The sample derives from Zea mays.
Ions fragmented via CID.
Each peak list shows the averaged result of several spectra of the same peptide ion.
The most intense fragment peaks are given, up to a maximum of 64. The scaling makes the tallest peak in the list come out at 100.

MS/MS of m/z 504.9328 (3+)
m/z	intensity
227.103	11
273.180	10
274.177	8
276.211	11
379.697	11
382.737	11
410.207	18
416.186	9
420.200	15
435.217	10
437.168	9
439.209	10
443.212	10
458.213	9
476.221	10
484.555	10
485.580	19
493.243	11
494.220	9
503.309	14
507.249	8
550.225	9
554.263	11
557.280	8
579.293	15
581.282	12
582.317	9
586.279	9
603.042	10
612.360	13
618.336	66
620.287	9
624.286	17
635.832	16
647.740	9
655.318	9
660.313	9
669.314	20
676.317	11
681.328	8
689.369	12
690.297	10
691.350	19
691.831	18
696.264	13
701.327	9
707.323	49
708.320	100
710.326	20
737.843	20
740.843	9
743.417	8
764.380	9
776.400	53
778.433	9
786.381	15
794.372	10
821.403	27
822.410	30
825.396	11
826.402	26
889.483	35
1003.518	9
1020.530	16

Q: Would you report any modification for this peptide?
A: No, none.

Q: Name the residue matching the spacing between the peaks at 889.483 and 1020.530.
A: The separation is 131.047, consistent with methionine (M) at residue mass 131.040.

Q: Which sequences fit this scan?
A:
1) NQIHMLSADLDKK: 99%

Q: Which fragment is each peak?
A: 379.70 y7-18^2+, 439.21 b8-18^2+, 476.22 b4-17, 493.24 b4, 503.31 y4, 579.29 y10^2+, 618.34 y5, 624.29 b5, 635.83 y11^2+, 689.37 y6, 691.35 y12-17^2+, 776.40 y7, 889.48 y8, 1020.53 y9

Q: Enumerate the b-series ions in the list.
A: b4 and b5.

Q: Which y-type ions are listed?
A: y4, y5, y6, y7, y8, y9, y10 and y11.